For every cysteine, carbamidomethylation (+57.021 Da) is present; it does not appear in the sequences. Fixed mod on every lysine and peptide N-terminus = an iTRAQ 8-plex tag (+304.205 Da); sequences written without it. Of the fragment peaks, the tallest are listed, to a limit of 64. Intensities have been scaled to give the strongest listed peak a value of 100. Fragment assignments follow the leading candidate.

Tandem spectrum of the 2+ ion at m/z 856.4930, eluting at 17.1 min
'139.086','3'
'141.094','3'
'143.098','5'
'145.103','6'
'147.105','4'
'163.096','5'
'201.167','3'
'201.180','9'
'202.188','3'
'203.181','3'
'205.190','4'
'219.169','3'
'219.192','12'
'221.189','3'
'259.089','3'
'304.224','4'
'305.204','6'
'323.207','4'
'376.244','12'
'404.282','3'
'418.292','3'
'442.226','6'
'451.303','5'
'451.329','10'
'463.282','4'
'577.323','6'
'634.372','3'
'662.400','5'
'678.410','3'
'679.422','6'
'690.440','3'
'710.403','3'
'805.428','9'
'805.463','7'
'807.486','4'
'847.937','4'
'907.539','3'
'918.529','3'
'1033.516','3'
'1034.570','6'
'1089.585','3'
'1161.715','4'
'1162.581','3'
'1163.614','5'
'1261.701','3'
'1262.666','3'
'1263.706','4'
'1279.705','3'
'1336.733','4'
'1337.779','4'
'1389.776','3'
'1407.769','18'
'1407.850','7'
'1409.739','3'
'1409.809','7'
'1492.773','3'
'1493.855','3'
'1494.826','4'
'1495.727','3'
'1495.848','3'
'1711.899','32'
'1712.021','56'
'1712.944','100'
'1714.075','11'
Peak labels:
376.244 b1+
463.282 b2+
577.323 b4+
662.400 y3-NH3+
679.422 y3+
805.428 b6+
907.539 y5+
918.529 b7+
1162.581 b9+
1336.733 y10+
Possible identities:
1) ASGGLDIDEVK (90%)
Mods: only the fixed ones
Elemental formula: C60[13C]14H126N18[15N]2O25
Precursor mass error: +5.9 ppm
Share of listed intensity explained: 11%
Backbone bonds with an ion: 7 of 10
Residues whose order the peaks leave open: L5-D6, V10-K11

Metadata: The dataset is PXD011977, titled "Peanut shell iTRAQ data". Sample from Arachis hypogaea. Sample conditions: run type: fraction series; material: shell; extract: high-pH reversed-phase peptide fraction; itraq channels: mixed treatment conditions. Cleavage enzyme: trypsin. Recorded on TripleTOF 5600.